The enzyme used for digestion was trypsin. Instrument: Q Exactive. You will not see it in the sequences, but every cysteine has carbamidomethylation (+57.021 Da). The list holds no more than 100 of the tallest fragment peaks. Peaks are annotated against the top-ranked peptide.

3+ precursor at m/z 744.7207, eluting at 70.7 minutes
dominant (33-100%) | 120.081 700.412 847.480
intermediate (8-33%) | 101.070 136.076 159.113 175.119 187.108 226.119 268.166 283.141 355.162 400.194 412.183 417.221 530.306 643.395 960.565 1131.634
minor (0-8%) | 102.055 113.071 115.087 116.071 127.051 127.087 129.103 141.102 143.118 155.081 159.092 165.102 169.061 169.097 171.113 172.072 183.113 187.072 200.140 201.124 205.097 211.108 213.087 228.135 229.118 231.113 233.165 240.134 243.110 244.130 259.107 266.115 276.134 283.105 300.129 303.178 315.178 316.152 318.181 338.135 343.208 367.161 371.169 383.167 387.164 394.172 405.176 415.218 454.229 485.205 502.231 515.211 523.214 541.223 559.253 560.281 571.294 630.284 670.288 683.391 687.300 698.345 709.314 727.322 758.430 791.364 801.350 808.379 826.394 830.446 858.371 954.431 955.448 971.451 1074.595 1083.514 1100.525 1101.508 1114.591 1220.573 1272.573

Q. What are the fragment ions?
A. y(1) (175.119); y(2) (303.178); y(3) (417.221); y(4) (530.306); y(5) (643.395); y(6) (700.412); y(7) (847.480); y(8) (960.565); y(10) (1131.634); b(2) (187.108); b(4) (415.218); b(8) (826.394); y(3)-NH3 (400.194); y(6)-NH3 (683.391); y(7)-NH3 (830.446); b(2)-H2O (169.097); b(3)-H2O (268.166); b(5)-H2O (454.229); b(8)-H2O (808.379); b(9)-H2O (955.448); b(10)-H2O (1083.514); a(2) (159.113); int(GP-CO) (127.087); int(GL-CO) (143.118); int(GP) (155.081); int(EG-H2O) (169.061); int(GL) (171.113); int(GN) (172.072); int(EG) (187.072); int(NI-CO) (200.140); int(VE-CO) (201.124); int(FG) (205.097); int(VE-H2O) (211.108); int(PQ) (226.119); int(NI) (228.135); int(VE) (229.118); int(NQ) (243.110); int(FQ) (276.134); int(GPQ) (283.141); int(QGN) (300.129); int(SVE) (316.152); int(IFG) (318.181); int(PQE) (355.162); int(QEF-H2O) (387.164); int(QEF) (405.176); int(EGPQ) (412.183); int(PQEF) (502.231); immonium Q (101.070); immonium E (102.055); immonium F (120.081)

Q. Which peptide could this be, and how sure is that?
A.
1. VSVEGPQEFQGNIFGLINQR (confident, 99%)

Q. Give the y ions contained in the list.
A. y1, y2, y3, y4, y5, y6, y7, y8 and y10.

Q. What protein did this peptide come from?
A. Elongation factor G (fusA, A0A0B7GY56, Treponema phagedenis), residues 603 to 622.